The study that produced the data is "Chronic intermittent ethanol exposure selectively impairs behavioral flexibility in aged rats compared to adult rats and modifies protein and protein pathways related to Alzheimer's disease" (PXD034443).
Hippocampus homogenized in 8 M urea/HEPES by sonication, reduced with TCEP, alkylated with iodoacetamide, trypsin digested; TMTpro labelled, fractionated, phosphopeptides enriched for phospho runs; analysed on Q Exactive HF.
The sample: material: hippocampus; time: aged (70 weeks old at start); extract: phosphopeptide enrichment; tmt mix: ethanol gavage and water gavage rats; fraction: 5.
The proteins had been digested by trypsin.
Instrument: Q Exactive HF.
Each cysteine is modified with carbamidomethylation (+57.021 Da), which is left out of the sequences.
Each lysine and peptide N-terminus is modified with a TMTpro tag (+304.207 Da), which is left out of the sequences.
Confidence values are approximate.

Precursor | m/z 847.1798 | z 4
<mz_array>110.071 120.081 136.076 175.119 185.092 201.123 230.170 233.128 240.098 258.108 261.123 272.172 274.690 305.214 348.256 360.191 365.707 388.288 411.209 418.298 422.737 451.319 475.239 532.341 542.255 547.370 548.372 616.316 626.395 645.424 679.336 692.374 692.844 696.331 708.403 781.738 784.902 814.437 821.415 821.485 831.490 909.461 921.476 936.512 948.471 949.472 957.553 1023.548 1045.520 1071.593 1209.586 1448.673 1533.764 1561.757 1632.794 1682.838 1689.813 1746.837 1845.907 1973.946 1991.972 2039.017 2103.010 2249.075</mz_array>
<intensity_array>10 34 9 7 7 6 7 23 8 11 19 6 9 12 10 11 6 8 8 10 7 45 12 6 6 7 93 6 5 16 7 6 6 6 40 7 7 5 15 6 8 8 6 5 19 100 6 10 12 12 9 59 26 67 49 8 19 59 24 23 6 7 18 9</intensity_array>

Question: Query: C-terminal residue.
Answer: Lysine (K).

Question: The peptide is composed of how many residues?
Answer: The peptide is 25 residues long.

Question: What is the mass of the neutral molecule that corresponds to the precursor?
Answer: A neutral mass of 3384.690 Da follows from (m/z − 1.00728) × 4.

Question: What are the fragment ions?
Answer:
110.07,immonium H
120.08,immonium F
201.12,IS internal
240.10,EQ-H2O internal
258.11,EQ internal
274.69,y2^2
305.21,cleaved tag
348.26,a1
422.74,b5^2
451.32,y1
548.37,y2
616.32,b8^2
626.40,b3
696.33,b9^2
708.40,y3
821.49,y4
936.51,y5
957.55,b6
1023.55,y6
1071.59,b7
1448.67,b10
1533.76,a11
1561.76,b11
1632.79,b12
1682.84,b14-CH4SO
1689.81,b13
1746.84,b14
1845.91,b15
2039.02,b17-CH4SO
2103.01,b17

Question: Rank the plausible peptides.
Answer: AIHM(+15.99)ALNCCGIAGGVEQFISDICPK, probability 0.99